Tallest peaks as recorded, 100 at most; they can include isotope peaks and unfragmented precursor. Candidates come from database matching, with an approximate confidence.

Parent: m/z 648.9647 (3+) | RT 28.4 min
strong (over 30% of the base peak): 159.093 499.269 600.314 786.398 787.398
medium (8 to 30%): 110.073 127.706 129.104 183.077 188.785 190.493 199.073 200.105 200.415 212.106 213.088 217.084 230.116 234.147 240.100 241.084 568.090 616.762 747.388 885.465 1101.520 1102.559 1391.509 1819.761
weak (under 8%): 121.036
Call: QEAQNGSESEVWTHQSK [0.90]
Modified residues: none
Formula: C80H121N25O32
Monoisotopic mass: 1943.8609 Da
Precursor error: +5.8 ppm
Bond coverage: 5 of 16
Organism: Homo sapiens
Neutral mass: 1943.872 Da
Order not fixed by the main ion series: Q1-E10, H14-Q15, S16-K17
Ions assigned: 234.147 (y2 +SK), 499.269 (y4 +HQ), 600.314 (y5 +T), 786.398 (y6 +W), 885.465 (y7 +V), 129.104 (y1-H2O), 240.100 (b2-H2O), 241.084 (b2-NH3), 230.116 (a2), 199.073 (int(SE-H2O)), 200.105 (int(AQ)), 217.084 (int(SE)), 110.073 (H immonium), 159.093 (W immonium), 787.398 (y6+i)

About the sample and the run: Source species: Homo sapiens. How were the ions fragmented? By HCD.